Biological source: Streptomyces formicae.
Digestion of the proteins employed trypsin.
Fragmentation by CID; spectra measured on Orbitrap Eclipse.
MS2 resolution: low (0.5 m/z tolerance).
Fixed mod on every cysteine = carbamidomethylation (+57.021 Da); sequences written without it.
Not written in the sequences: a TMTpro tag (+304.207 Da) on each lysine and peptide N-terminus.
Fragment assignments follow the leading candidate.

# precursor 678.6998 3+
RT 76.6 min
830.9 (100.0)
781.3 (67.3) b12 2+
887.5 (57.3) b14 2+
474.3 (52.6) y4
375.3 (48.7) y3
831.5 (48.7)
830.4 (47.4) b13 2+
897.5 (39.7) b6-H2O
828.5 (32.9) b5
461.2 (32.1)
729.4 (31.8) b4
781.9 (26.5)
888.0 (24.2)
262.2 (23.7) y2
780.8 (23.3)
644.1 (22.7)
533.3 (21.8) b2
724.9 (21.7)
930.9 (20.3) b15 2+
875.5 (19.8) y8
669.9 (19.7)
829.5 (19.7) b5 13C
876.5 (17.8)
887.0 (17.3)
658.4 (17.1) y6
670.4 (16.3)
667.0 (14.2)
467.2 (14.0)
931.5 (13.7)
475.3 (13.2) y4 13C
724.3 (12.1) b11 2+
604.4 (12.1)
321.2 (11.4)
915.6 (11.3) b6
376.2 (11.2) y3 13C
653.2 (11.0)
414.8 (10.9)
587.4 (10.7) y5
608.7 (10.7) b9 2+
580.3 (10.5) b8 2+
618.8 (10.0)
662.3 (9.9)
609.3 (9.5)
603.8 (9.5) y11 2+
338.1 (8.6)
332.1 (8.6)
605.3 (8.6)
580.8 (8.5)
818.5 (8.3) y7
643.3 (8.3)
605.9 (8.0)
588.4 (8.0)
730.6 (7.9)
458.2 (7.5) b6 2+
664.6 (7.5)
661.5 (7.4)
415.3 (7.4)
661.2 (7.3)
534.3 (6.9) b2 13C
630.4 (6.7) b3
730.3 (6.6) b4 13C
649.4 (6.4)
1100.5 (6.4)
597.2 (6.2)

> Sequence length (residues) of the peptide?
Residue count: 16.

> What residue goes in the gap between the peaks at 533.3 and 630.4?
They sit 97.1 apart, and that matches proline (P) (residue mass 97.1).

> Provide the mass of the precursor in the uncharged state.
With 1.00728 as the proton mass, (m/z − 1.00728) × 3 = 2033.078 Da.

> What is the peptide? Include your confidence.
EVPVVSDEGCALVLSR [0.99]

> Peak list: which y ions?
y2, y3, y4, y5, y6, y7, y8 and y11.

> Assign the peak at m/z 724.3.
mz=724.3; ion=b11 2+; description=the first 11 residues (EVPVVSDEGCA), charge 2+